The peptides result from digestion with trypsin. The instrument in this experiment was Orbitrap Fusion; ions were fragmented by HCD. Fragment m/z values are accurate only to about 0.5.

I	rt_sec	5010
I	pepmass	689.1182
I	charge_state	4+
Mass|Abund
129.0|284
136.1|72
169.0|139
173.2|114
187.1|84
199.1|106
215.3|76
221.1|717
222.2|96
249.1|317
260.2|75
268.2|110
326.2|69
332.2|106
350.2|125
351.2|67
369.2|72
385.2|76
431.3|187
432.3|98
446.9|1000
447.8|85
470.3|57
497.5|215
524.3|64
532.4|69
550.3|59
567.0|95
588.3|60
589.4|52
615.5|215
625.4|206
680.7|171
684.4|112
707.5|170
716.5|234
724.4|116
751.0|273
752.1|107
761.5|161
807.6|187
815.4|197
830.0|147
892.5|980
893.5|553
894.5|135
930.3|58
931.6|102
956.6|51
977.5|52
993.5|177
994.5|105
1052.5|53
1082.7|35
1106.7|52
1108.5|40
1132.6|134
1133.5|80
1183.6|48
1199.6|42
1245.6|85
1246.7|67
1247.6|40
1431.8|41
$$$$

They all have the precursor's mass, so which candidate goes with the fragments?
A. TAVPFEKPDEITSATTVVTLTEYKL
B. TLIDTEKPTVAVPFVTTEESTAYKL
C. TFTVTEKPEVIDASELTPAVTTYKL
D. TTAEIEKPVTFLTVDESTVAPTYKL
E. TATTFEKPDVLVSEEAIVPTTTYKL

C. Counting the matched b and y ions gives 6 for A, 5 for B, 21 for C, 9 for D and 7 for E.

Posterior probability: 99%
Ion assignments:
| m/z | ion |
|---|---|
| 136.1 | imm Y |
| 221.1 | a_2 |
| 249.1 | b_2 |
| 260.2 | y_2 |
| 332.2 | b_3-H2O |
| 350.2 | b_3 |
| 431.3 | b_4-H2O |
| 446.9 | y_8 2+ |
| 497.5 | y_9 2+ |
| 524.3 | y_4 |
| 532.4 | b_5-H2O |
| 550.3 | b_5 |
| 567.0 | b_10 2+ |
| 625.4 | y_5 |
| 680.7 | b_12 2+ |
| 707.5 | b_13-H2O 2+ |
| 716.5 | b_13 2+ |
| 724.4 | y_6 |
| 751.0 | b_14-H2O 2+ |
| 815.4 | b_15-H2O 2+ |
| 892.5 | y_8 |
| 893.5 | y_8 isotope |
| 931.6 | b_17 2+ |
| 993.5 | y_9 |
| 994.5 | y_9 isotope |
| 1106.7 | y_10 |
| 1132.6 | b_10 |
| 1133.5 | b_10 isotope |
| 1245.6 | b_11 |
| 1246.7 | b_11 isotope |
| 1431.8 | b_13 |